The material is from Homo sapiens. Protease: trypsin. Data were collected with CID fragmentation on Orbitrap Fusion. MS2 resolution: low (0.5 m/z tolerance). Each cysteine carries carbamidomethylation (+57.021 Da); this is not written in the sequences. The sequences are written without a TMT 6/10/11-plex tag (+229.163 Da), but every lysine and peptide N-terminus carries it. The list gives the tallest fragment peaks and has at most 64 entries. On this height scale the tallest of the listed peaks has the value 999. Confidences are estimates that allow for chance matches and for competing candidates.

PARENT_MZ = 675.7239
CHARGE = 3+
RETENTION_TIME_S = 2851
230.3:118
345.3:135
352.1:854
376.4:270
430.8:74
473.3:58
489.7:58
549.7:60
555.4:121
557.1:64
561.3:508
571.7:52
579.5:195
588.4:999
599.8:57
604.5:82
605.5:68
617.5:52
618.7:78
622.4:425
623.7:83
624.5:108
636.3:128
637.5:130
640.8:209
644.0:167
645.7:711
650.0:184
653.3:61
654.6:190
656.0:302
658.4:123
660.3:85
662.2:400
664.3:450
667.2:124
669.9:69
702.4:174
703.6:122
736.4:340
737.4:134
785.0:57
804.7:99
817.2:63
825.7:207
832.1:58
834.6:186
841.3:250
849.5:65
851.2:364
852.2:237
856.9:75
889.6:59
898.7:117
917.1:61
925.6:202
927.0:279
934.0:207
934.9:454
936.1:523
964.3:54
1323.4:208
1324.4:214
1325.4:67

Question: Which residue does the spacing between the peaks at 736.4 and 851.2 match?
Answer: Difference 114.8, in line with aspartate (D) (residue mass 115.0).

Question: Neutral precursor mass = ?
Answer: Using (m/z − 1.00728) × 3, the mass is 2024.150 Da.

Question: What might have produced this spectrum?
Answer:
1) DLYDDKDGLRK (prob. 0.98)

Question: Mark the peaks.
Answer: y1 = 376.4, y4 = 702.4, y4(2+) = 352.1, y7(2+) = 645.7, y7(3+) = 430.8, y10(2+) = 841.3, y10(3+) = 561.3, b1 = 345.3, b4 = 736.4, b5 = 851.2, b7 = 1323.4, b7(2+) = 662.2, b10(2+) = 825.7, y7-H2O(2+) = 636.3, y10-H2O(2+) = 832.1, b7-H2O(2+) = 653.3, prec-H2O(3+) = 669.9, b4 M+1 = 737.4, b5 M+1 = 852.2, b7 M+1 = 1324.4

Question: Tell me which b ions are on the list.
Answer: b1, b4, b5, b7 and b10.

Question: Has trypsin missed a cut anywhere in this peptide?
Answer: The missed-cleavage count is 2, with no cut after K6 and R10.

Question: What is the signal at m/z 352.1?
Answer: The peak at m/z 352.1 is the ion y4(2+), which here means the last 4 residues (GLRK), charge 2+.

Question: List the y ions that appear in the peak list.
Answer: y1, y4, y7 and y10.